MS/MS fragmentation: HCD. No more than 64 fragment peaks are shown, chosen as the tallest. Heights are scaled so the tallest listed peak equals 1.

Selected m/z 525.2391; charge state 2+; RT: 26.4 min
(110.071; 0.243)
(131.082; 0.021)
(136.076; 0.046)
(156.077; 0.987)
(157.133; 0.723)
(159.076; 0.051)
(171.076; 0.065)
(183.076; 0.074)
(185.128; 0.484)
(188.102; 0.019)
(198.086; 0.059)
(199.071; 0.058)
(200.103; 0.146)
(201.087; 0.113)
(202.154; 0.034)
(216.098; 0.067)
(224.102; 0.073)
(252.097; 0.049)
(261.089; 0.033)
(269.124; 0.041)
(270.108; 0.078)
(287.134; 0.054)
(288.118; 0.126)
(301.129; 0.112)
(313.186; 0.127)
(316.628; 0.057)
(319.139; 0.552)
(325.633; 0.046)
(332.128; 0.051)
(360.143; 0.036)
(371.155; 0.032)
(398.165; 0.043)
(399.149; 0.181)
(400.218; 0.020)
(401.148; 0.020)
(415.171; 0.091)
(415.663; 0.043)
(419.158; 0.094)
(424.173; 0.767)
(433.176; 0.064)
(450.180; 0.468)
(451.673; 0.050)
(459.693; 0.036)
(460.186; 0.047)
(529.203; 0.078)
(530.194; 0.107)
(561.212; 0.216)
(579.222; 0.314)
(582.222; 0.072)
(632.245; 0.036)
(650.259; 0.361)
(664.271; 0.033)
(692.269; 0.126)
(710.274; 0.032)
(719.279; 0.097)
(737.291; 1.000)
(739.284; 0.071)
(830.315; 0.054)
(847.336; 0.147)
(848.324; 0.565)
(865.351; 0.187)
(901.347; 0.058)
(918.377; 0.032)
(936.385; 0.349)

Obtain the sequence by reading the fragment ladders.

The neutral mass of the precursor (m/z 525.2391, 2+) is 1048.464 Da.

With water plus a proton (19.018) as the starting point, the y ladder from the C-terminus reads:
y1 156.077: +137.059 = H
y2 319.139: +163.062 = Y
y3 450.180: +131.041 = M
y4 579.222: +129.042 = E
y5 650.259: +71.037 = A
y6 737.291: +87.032 = S
y7 865.351: +128.060 = Q
y8 936.385: +71.034 = A
Interval from the last y ion to the full peptide (MH+): 113.09 = L/I

Here is the b series, read from the N-terminus and starting from a proton (1.007):
b2 185.128: +184.121 = tentatively A + L/I, order unknown
b3 313.186: +128.058 = Q
b4 400.218: +87.032 = S

LAQSAEMYH is the matched peptide, and its calculated mass is 1048.465 Da. The mass differences alone cannot distinguish L from I.

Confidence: 0.99
Annotated peaks:
* 156.077 = y1
* 319.139 = y2
* 450.180 = y3
* 579.222 = y4
* 650.259 = y5
* 325.633 = y5^2
* 737.291 = y6
* 865.351 = y7
* 433.176 = y7^2
* 936.385 = y8
* 185.128 = b2
* 313.186 = b3
* 400.218 = b4
* 301.129 = y2-H2O
* 561.212 = y4-H2O
* 632.245 = y5-H2O
* 316.628 = y5-H2O^2
* 719.279 = y6-H2O
* 360.143 = y6-H2O^2
* 847.336 = y7-H2O
* 848.324 = y7-NH3
* 424.173 = y7-H2O^2
* 918.377 = y8-H2O
* 459.693 = y8-H2O^2
* 460.186 = y8-NH3^2
* 157.133 = a2
* 131.082 = internal SA-CO
* 159.076 = internal SA
* 183.076 = internal AE-H2O
* 188.102 = internal QS-CO
* 198.086 = internal QS-H2O
* 200.103 = internal AQ
* 201.087 = internal AE
* 216.098 = internal QS
* 261.089 = internal EM
* 269.124 = internal AQS-H2O
* 270.108 = internal SAE-H2O
* 287.134 = internal AQS
* 288.118 = internal SAE
* 332.128 = internal AEM
* 419.158 = internal SAEM
* 110.071 = H immonium
* 136.076 = Y immonium